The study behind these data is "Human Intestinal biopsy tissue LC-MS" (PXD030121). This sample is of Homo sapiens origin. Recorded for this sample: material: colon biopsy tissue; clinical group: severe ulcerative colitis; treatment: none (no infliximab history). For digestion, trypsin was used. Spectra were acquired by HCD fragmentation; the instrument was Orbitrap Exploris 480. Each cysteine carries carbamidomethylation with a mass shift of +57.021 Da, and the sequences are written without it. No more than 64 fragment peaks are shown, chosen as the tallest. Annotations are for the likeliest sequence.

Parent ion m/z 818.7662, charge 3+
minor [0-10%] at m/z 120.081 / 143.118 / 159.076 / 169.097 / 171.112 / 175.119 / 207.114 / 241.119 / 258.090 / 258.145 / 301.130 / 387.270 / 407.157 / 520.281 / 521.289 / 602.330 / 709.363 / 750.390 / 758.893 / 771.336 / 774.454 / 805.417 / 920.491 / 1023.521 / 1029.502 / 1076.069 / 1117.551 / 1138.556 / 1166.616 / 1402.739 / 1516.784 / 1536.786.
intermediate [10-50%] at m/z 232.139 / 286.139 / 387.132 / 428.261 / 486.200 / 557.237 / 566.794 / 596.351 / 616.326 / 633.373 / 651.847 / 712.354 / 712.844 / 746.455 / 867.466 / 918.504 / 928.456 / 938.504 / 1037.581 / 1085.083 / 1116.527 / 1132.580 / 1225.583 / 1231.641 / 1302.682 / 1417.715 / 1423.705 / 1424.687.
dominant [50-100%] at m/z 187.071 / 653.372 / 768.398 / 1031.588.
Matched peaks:
143.12  int(AV-CO)
159.08  a2
169.10  int(PA)
171.11  int(AV)
175.12  y1
187.07  b2
232.14  y2
258.09  int(PC)
258.15  a3
286.14  b3
387.13  int(PCE)
428.26  y4
486.20  int(PCEV)
557.24  int(PCEVA)
596.35  y6
633.37  int(PATLHL)
653.37  y7
709.36  b13++
712.35  y14++
750.39  y8-H2O
758.89  b14++
768.40  y8
805.42  b8
867.47  y9
918.50  b9
920.49  y10-H2O
938.50  y10
1031.59  b10
1037.58  y11
1076.07  y21-H2O++
1085.08  y21++
1166.62  y12
1417.72  b13
1423.71  y14
1516.78  b14
1536.79  y15
Suggested sequence: DAVPATLHLLPCEVAVDGPAPVGR
Assignment confidence: 99%
Other possibilities: -
Elemental formula: C108H176N30O33S; Theoretical neutral mass: 2453.2737 Da; Error: +1.3 ppm; From protein: Ribonuclease H2 subunit C (RNASEH2C, Q8TDP1); Organism: Homo sapiens; Measured neutral mass: 2453.277 Da; Order not fixed by the main ion series: D1-A2, P4-H8, P11-C12, P19-A20, P21-V22